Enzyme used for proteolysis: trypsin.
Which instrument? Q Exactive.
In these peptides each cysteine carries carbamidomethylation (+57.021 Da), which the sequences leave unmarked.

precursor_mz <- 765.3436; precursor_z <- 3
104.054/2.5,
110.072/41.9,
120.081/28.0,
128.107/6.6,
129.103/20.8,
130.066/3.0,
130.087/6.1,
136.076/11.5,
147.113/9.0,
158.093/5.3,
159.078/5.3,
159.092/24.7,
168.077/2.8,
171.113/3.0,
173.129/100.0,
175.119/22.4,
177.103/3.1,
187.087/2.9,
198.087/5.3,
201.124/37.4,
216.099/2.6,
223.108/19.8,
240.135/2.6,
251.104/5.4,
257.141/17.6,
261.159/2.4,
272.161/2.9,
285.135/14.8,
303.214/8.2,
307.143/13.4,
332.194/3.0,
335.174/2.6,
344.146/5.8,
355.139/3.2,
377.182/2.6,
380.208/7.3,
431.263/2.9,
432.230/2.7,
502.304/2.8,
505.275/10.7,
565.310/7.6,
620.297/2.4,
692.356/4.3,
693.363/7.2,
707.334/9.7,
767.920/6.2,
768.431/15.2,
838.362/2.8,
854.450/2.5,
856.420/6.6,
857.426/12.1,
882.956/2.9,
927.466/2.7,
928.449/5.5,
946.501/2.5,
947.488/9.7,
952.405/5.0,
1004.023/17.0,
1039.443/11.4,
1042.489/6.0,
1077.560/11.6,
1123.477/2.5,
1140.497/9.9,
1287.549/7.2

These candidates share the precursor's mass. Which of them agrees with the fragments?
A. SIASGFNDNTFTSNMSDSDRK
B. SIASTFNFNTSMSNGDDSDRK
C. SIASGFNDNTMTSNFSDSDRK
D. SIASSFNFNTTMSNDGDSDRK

A = SIASGFNDNTFTSNMSDSDRK.

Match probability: 90%
Fragment annotation:
104.054	imm M
120.081	imm F
129.103	y1-H2O+
130.087	y1-NH3+
147.113	y1+
173.129	a2+
198.087	int(ASG-H2O)
201.124	b2+
216.099	int(ASG)
272.161	b3+
303.214	y2+
505.275	y4+
620.297	y5+
707.334	y6+
838.362	y7+
952.405	y8+
1039.443	y9+
1123.477	y10-NH3+
1140.497	y10+
1287.549	y11+